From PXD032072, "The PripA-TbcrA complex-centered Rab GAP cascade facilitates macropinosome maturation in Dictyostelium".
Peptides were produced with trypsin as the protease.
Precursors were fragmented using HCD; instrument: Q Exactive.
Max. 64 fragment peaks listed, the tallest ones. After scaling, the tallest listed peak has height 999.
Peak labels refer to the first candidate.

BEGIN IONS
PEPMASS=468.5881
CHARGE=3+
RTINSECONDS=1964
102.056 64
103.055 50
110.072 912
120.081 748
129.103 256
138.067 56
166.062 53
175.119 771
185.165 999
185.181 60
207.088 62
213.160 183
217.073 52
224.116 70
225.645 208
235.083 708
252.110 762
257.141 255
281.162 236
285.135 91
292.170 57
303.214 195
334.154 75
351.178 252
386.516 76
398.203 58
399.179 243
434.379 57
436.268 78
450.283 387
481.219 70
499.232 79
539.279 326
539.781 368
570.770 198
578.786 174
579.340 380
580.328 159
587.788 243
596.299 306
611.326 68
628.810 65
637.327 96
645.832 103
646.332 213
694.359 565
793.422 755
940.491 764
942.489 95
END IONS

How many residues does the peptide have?
Residue count: 11.

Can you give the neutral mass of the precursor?
Using (m/z − 1.00728) × 3, the mass is 1402.742 Da.

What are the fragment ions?
y_1 +R at 175.119 | y_2 +K at 303.214 | y_3 +F at 450.283 | y_3^2 at 225.645 | y_5 +DE at 694.359 | y_6 +V at 793.422 | y_7 +F at 940.491 | y_8^2 +H at 539.279 | y_9^2 +N at 596.299 | y_10^2 +V at 645.832 | b_2 +LV at 213.160 | b_5 +NHF at 611.326 | y_4-H2O^2 at 281.162 | y_9-NH3^2 at 587.788 | y_10-NH3^2 at 637.327 | a_2 at 185.165 | NH-CO internal at 224.116 | NH internal at 252.110 | HF-CO internal at 257.141 | HF internal at 285.135 | VNH internal at 351.178 | NHF internal at 399.179 | HFVD internal at 499.232 | immonium E at 102.056 | immonium H at 110.072 | immonium F at 120.081 | y_8^2 isotope at 539.781

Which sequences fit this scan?
LVNHFVDEFKR, very high, 99%

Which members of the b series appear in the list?
b2 and b5.